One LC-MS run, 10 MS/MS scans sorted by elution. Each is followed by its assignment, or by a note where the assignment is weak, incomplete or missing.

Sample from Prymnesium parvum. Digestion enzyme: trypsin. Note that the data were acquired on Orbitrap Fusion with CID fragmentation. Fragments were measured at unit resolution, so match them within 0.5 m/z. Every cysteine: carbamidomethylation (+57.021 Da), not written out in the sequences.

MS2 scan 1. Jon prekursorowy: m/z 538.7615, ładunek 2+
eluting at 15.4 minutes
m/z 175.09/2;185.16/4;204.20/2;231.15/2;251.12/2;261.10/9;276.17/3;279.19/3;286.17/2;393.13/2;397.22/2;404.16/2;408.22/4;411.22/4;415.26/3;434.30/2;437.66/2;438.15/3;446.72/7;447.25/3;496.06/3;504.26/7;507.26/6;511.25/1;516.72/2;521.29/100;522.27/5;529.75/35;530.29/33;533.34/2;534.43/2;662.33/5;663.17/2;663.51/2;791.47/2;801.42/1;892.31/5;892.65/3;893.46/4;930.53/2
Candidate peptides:
#1 LATEEEQTR	very high, 99%
Elemental formula: C43H73N13O19
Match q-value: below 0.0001
Fragment matches:
  175.09 y1
  185.16 b2
  276.17 y2
  286.17 b3
  397.22 b4-H2O
  404.16 y3
  415.26 b4
  446.72 y7++
  529.75 p-H2O++
  533.34 y4
  662.33 y5
  663.17 y5 iso1
  801.42 b7
  892.31 y7

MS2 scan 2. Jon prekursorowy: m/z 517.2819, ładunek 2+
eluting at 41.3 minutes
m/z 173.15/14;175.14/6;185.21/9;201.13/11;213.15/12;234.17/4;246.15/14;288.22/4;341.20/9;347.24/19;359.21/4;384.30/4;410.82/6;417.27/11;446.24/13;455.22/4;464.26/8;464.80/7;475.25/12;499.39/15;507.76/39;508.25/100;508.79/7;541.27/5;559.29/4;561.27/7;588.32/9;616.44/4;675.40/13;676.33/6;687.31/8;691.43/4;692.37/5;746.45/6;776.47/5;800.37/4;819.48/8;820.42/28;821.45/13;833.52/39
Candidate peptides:
#1 SLSASLQTAR	very high, 99%
Elemental formula: C42H76N14O16
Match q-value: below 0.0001
Fragment matches:
  173.15 a2
  175.14 y1
  201.13 b2
  246.15 y2
  288.22 b3
  341.20 b4-H2O
  347.24 y3
  359.21 b4
  417.27 y8++
  446.24 b5
  464.80 y9-H2O++
  475.25 y4
  508.25 p-H2O++
  541.27 b6-H2O
  559.29 b6
  588.32 y5
  675.40 y6
  676.33 y6 iso1
  687.31 b7
  746.45 y7
  833.52 y8

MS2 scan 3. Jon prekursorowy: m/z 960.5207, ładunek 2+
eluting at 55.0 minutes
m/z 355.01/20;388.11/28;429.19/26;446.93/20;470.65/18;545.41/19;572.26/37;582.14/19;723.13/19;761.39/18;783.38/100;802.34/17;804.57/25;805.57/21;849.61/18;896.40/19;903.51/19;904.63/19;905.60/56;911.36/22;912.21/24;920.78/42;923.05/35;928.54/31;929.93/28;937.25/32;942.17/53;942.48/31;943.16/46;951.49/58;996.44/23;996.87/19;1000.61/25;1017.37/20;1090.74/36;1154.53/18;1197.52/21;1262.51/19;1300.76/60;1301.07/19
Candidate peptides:
#1 KPEPPAPVAIPVTSSGTGSK	low, 60%
Fragment matches:
  355.01 b3
  783.38 y17++
  896.40 y19++
  903.51 y10-NH3
  920.78 y10
  951.49 p-H2O++
  1000.61 b10
  1300.76 y14

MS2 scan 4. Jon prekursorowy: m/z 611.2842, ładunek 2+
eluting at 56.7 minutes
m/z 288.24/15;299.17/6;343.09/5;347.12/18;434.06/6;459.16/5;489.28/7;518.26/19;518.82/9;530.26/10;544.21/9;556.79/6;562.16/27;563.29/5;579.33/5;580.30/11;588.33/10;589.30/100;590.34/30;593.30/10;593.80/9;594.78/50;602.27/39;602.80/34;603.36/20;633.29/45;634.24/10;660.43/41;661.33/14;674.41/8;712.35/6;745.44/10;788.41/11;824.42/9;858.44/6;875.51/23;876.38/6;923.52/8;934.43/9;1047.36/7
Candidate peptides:
#1 DACSQAPGFIR	very high, 99%
Elemental formula: C51H80N16O17S
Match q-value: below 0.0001
Fragment matches:
  288.24 y2
  347.12 b3
  434.06 b4
  518.26 y9++
  544.21 b5-H2O
  562.16 b5
  563.29 b5 iso1
  589.30 y5
  590.34 y5 iso1
  602.27 p-H2O++
  633.29 b6
  634.24 b6 iso1
  660.43 y6
  661.33 y6 iso1
  712.35 b7-H2O
  788.41 y7
  858.44 y8-NH3
  875.51 y8
  876.38 y8 iso1
  934.43 b9
  1047.36 b10

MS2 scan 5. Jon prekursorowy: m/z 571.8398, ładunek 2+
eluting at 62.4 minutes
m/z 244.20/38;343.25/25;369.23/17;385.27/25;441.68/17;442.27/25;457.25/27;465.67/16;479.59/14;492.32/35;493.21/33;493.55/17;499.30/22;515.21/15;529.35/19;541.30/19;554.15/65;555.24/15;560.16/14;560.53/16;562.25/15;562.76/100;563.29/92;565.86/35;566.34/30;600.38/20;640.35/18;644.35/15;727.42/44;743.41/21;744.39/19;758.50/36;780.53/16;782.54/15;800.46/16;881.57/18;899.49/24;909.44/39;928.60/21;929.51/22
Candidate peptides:
#1 LTAVSAASVVPK	very high, 99%
Elemental formula: C51H91N13O16
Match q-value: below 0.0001
Fragment matches:
  244.20 y2
  343.25 y3
  385.27 b4
  442.27 y4
  529.35 y5
  562.76 p-H2O++
  600.38 y6
  758.50 y8
  782.54 b9-H2O
  800.46 b9
  881.57 b10-H2O
  899.49 b10
  928.60 y10

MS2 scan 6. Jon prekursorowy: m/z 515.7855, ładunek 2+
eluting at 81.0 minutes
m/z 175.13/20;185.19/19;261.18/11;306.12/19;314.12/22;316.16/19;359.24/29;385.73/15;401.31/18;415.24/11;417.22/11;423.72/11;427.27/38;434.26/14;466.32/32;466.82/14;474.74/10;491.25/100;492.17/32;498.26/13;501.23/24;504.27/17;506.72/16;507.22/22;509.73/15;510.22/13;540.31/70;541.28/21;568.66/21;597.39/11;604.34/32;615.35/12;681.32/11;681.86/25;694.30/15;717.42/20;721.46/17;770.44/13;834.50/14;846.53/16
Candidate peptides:
#1 ALELLGQMR	very high, 99%
Elemental formula: C44H79N13O13S
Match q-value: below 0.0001
Fragment matches:
  175.13 y1
  185.19 b2
  306.12 y2
  314.12 b3
  359.24 y6++
  417.22 y3-NH3
  423.72 y7++
  427.27 b4
  434.26 y3
  491.25 y4
  492.17 y4 iso1
  506.72 p-H2O++
  540.31 b5
  541.28 b5 iso1
  597.39 b6
  604.34 y5
  717.42 y6
  846.53 y7

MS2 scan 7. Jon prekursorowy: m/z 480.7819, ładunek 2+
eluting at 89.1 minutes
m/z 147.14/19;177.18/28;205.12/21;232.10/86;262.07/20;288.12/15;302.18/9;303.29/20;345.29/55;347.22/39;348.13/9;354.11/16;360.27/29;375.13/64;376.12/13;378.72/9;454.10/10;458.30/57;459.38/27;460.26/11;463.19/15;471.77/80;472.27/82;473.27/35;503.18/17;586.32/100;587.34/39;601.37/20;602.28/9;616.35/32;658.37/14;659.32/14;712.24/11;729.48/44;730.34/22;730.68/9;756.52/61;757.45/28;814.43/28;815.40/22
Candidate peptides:
#1 GFGLQLIGR	very high, 99%
Elemental formula: C44H73N13O11
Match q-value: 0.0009
Fragment matches:
  177.18 a2
  205.12 b2
  232.10 y2
  262.07 b3
  345.29 y3
  375.13 b4
  376.12 b4 iso1
  378.72 y7++
  458.30 y4
  471.77 p-H2O++
  503.18 b5
  586.32 y5
  587.34 y5 iso1
  616.35 b6
  729.48 b7
  730.34 b7 iso1
  756.52 y7
  757.45 y7 iso1

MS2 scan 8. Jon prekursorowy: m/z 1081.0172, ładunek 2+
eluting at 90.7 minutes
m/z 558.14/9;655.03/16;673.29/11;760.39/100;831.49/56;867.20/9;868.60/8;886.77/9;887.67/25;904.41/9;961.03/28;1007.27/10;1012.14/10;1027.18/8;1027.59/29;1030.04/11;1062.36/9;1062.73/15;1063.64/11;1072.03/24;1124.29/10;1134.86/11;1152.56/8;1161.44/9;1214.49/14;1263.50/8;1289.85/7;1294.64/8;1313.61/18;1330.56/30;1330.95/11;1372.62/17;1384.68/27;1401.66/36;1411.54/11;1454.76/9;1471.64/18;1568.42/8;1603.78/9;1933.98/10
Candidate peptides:
#1 QVFDSIVDDDPVAPSGSVTGR	high, 90%
Elemental formula: C92H145N25O35
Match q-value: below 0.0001
Fragment matches:
  673.29 b6-NH3
  760.39 y8
  831.49 y9
  904.41 b8
  1027.59 y11
  1072.03 p-H2O++
  1214.49 b11-NH3
  1313.61 b12-NH3
  1330.56 b12
  1372.62 y14
  1384.68 b13-NH3
  1401.66 b13
  1454.76 y15-NH3
  1471.64 y15
  1933.98 y19

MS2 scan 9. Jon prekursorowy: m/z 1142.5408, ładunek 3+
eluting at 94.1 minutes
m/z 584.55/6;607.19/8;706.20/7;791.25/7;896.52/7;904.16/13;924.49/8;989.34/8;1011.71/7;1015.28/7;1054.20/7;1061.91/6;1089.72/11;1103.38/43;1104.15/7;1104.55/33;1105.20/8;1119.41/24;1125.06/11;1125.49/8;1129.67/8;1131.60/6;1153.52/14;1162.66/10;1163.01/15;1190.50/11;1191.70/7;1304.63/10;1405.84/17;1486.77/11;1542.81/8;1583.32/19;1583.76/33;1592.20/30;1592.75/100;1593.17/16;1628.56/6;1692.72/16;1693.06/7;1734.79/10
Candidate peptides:
#1 GTEDVKGDADDPPPVLAESQTLTCEDTQLVPK	high, 90%
Elemental formula: C144H233N37O57S
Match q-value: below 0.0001
Fragment matches:
  584.55 y5
  904.16 b18++
  1011.71 b20++
  1061.91 b21++
  1089.72 y9 or y30+++
  1103.38 b11
  1153.52 y21-NH3++ or y21-H2O++
  1190.50 y10
  1191.70 y10 iso1
  1304.63 b25-H2O++
  1592.20 b30++

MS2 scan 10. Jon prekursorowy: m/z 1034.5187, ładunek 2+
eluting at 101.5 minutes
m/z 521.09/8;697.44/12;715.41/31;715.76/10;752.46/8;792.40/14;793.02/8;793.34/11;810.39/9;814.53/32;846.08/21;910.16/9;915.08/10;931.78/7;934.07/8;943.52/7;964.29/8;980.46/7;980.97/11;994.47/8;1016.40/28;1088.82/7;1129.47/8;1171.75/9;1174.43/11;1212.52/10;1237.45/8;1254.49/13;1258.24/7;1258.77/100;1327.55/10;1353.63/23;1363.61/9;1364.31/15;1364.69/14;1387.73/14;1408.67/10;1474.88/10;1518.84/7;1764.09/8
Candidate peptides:
#1 MGYAGNSEPSFIVPTVIGTK	high, 90%
Elemental formula: C93H146N22O29S
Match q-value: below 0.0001
Fragment matches:
  697.44 y7-H2O
  715.41 y7
  792.40 b8-H2O
  810.39 b8
  814.53 y8
  931.78 y18-H2O++
  994.47 b10
  1237.45 b12-NH3
  1254.49 b12
  1258.77 y12
  1353.63 b13
  1387.73 y13
  1474.88 y14
  1764.09 b17